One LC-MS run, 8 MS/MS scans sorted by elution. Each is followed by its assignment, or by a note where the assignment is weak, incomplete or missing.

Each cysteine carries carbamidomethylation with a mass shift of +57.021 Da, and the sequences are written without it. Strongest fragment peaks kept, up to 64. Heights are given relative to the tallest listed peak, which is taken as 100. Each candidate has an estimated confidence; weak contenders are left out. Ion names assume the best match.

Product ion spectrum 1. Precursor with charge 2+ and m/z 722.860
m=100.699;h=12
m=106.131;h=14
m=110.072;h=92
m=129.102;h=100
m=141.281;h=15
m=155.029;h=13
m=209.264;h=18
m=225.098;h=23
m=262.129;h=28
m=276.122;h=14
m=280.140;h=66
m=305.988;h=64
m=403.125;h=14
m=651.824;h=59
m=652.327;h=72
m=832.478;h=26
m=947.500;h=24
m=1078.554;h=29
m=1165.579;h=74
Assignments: 832.478 = y9; 947.500 = y10 +D; 1078.554 = y11 +M; 1165.579 = y12 +S; 651.824 = y13²⁺ +H; 280.140 = b3 +AAH; 129.102 = y1-H2O; 262.129 = b3-H2O; 225.098 = int(HS); 110.072 = imm H; 652.327 = y13²⁺ iso1
Suggested sequence: AAHSMDTLGSAGAKK, 0.90

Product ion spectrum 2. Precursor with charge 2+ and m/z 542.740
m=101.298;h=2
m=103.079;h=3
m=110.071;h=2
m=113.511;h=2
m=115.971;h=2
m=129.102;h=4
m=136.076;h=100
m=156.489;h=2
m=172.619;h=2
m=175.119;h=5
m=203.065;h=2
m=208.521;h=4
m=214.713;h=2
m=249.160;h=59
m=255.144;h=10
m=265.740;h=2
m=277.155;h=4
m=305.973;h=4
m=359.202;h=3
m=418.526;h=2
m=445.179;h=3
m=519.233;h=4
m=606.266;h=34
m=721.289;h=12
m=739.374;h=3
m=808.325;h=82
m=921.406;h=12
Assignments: 175.119 = y1 +R; 359.202 = y3 +SP; 519.233 = y4 +C; 606.266 = y5 +S; 721.289 = y6 +D; 808.325 = y7 +S; 921.406 = y8 +L; 277.155 = b2 +YL; 255.144 = y2-NH3; 249.160 = a2; 203.065 = int(SD); 136.076 = imm Y
Suggested sequence: YLSDSCSPR, 0.99

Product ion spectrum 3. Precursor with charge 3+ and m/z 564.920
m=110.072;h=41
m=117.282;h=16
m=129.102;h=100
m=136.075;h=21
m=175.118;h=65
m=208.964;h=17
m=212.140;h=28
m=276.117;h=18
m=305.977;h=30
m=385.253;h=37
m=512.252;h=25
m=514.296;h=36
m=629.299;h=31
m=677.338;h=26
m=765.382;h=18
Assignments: 175.118 = y1 +R; 385.253 = y3 +PL; 514.296 = y4 +E; 512.252 = y8²⁺; 629.299 = y10²⁺ +FS; 212.140 = b2-CH4SO; 110.072 = imm H
Suggested sequence: M[Oxidation]KCFSEENHEPLR, 0.90

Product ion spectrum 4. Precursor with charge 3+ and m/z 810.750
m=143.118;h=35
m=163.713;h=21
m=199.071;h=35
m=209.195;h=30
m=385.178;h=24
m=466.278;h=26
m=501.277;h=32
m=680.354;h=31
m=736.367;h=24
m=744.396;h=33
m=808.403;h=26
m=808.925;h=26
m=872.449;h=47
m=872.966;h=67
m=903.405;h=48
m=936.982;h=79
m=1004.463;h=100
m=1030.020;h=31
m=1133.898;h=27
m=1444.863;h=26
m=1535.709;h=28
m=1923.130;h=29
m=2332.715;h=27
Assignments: no ion series assigned
Suggested sequence: unknown

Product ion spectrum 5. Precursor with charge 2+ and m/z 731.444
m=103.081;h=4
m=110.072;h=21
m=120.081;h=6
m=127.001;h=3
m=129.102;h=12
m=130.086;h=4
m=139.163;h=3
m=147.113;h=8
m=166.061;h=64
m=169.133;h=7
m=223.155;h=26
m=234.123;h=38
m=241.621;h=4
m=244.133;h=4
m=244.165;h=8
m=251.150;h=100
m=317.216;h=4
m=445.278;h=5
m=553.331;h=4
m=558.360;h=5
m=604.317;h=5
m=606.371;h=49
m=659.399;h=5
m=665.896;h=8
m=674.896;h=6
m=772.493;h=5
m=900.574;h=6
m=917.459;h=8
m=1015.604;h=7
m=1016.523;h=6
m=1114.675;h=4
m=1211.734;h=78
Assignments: 147.113 = y1 +K; 317.216 = y3 +GL; 445.278 = y4 +Q; 558.360 = y5 +I; 659.399 = y6 +T; 772.493 = y7 +L; 900.574 = y8 +K; 1015.604 = y9 +D; 1114.675 = y10 +V; 1211.734 = y11 +P; 606.371 = y11²⁺; 674.896 = y12²⁺ +H; 251.150 = b2 +IH; 129.102 = y1-H2O; 130.086 = y1-NH3; 665.896 = y12-H2O²⁺; 223.155 = a2; 553.331 = int(PVDKL); 110.072 = imm H
Suggested sequence: IHPVDKLTIQGLK, 0.99

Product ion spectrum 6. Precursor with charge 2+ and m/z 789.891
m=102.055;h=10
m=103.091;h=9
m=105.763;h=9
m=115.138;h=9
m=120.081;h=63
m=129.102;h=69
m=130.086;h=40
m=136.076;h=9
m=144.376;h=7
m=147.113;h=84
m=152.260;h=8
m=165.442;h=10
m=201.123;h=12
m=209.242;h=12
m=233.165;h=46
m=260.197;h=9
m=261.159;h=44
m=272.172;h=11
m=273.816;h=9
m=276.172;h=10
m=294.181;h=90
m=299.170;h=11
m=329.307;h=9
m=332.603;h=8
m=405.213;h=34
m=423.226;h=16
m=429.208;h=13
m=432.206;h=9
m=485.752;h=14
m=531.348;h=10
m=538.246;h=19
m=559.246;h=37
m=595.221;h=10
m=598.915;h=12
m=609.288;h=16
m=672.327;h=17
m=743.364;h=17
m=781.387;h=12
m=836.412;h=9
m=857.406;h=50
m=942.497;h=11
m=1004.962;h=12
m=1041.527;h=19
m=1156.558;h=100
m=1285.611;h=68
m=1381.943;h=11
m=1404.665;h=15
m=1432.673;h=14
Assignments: 147.113 = y1 +K; 294.181 = y2 +F; 423.226 = y3 +E; 538.246 = y4 +D; 609.288 = y5 +A; 836.412 = y7 +NL; 559.246 = b5; 672.327 = b6 +I; 743.364 = b7 +A; 857.406 = b8 +N; 429.208 = b8²⁺; 485.752 = b9²⁺ +L; 1041.527 = b10 +A; 1156.558 = b11 +D; 1285.611 = b12 +E; 1432.673 = b13 +F; 129.102 = y1-H2O; 130.086 = y1-NH3; 276.172 = y2-H2O; 405.213 = y3-H2O; 1404.665 = a13; 781.387 = precursor-NH3²⁺; 299.170 = int(IAN); 102.055 = imm E; 120.081 = imm F
Suggested sequence: TGREDIANLADEFK, 0.99

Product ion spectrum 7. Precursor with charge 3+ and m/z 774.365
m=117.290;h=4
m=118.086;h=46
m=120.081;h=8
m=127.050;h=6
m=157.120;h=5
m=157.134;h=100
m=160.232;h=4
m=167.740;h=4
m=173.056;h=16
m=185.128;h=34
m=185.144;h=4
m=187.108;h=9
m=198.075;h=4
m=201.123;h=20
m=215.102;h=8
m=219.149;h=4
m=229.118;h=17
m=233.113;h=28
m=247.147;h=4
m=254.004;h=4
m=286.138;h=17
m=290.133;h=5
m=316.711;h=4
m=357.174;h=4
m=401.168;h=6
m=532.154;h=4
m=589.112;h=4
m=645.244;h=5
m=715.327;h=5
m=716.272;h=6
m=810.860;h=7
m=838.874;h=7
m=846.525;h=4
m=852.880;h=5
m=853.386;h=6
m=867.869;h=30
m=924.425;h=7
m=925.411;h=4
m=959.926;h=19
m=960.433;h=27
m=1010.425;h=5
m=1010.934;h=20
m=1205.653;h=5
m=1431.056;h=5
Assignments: 118.086 = y1 +V; 233.113 = y2 +D; 290.133 = y3 +G; 185.128 = b2 +AL; 357.174 = b4 +GD; 716.272 = b7 +EDD; 852.880 = b15²⁺; 959.926 = b17²⁺ +VD; 215.102 = y2-H2O; 157.134 = a2; 173.056 = int(GD); 201.123 = int(DL-CO); 229.118 = int(DL); 286.138 = int(LGD); 401.168 = int(DLGD); 120.081 = imm F; 853.386 = b15²⁺ iso1; 960.433 = b17²⁺ iso1
Suggested sequence: ALGDEDDLAKREDEFVDLGDV, 0.90

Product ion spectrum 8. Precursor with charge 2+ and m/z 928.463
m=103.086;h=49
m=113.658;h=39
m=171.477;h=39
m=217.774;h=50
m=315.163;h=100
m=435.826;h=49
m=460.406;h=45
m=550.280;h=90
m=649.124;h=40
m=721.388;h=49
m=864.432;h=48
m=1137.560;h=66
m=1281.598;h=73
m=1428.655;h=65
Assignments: 550.280 = y4; 864.432 = y7 +SVQ; 1137.560 = y9 +SW; 1281.598 = y11 +GS; 1428.655 = y12 +F; 315.163 = b3 +SLN
Suggested sequence: SLNIFGSSWSVQPMFR, 0.90

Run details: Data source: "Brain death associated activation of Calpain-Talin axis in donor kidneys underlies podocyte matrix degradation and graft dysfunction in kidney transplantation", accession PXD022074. Sample origin: Homo sapiens. Protein cleavage by trypsin. Instrument of acquisition: Q Exactive HF.